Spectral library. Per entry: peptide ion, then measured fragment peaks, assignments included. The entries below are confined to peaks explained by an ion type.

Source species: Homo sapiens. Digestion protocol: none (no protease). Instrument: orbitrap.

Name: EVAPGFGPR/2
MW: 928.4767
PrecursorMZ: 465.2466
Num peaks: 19
70.065 13 immonium P
72.082 20 immonium V
84.046 1 immonium E-18
102.056 2 a1
120.081 2 immonium F
143.118 11 int VA-28
155.082 4 int PG
171.113 13 int VA
175.119 4 y1
201.123 20 a2
211.108 3 b2-18
229.119 8 b2
282.146 2 b3-18
312.166 1 y3-17
329.194 5 y3
476.264 7 y4
533.284 20 y5
630.339 100 y6
701.374 26 y7
Chance of being right: 99%

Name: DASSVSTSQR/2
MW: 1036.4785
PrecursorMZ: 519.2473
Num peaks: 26
72.081 9 immonium V
88.040 2 a1
147.077 2 int SS-28
157.062 3 int SS-18
159.077 33 a2
159.112 3 int SV-28
161.092 2 int ST-28
175.072 4 int SS
175.120 8 y1
187.072 36 b2
187.108 3 int SV
189.087 3 int ST
246.109 2 a3
256.093 8 b3-18
274.105 7 b3
303.178 2 y2
343.125 15 b4-18
390.211 9 y3
442.195 5 b5-18
491.258 18 y4
578.291 100 y5
677.358 39 y6
746.377 3 y7-18
764.392 37 y7
833.411 8 y8-18
851.423 39 y8
Chance of being right: 99%

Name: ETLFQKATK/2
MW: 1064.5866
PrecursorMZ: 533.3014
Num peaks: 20
84.045 15 immonium E-18
84.081 12 immonium K-17
86.097 52 immonium L/I
101.071 12 immonium Q
102.056 13 a1
120.081 100 immonium F
129.102 18 y1-18
130.087 10 y1-17
147.113 13 y1
203.103 14 a2
213.087 43 b2-18
231.095 9 b2
319.200 10 y3
326.172 13 b3-18
447.293 15 y4
524.300 40 precursor-18^2
575.352 18 y5
722.419 59 y6
835.508 37 y7
936.539 10 y8
Chance of being right: 99%

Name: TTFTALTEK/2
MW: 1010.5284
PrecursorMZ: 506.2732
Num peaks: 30
74.061 18 a1
84.045 5 immonium E-18
84.082 5 immonium K-17
86.097 39 immonium L/I
120.081 55 immonium F
129.103 12 y1-18
130.086 55 y1-17
147.113 12 y1
173.093 4 int TA
175.108 69 a2
185.092 18 b2-18
203.103 47 b2
221.129 19 int TF-28
231.114 3 int TF-18
237.135 9 y4-17^2
249.126 7 int TF
258.144 5 y2-18
276.156 7 y2
286.176 3 int TAL
302.151 9 int FTA-18
320.161 4 int FTA
332.160 8 b3-18
377.203 26 y3
446.743 4 y8-18^2
490.287 15 y4
561.326 36 y5
644.362 4 y6-18
662.374 58 y6
791.429 10 y7-18
809.443 100 y7
Chance of being right: 99%

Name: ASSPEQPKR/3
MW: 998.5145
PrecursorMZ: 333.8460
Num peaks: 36
70.066 17 immonium P
84.045 2 immonium E-18
101.071 2 immonium Q
102.055 3 immonium E
131.082 12 a2
141.066 2 b2-18
147.077 6 int SS-28
157.061 2 int SS-18
157.098 6 int SP-28
159.077 8 b2
175.072 5 int SS
175.119 10 y1
185.093 5 int SP
199.108 6 int PE-28
226.155 2 int PK
227.103 9 int PE
228.099 1 b3-18
256.152 3 y4-17^2
296.124 2 int SPE-18
314.135 2 int SPE
329.188 2 y5^2
355.163 4 int PEQ
369.203 2 y6-17^2
383.238 1 y3-17
400.267 23 y3
412.226 2 y7-18^2
464.747 2 y8^2
510.315 3 y4-18
511.303 3 y4-17
528.327 19 y4
639.354 9 y5-18
640.342 2 y5-17
657.368 20 y5
754.423 100 y6
823.445 4 y7-18
841.452 19 y7
Chance of being right: 99%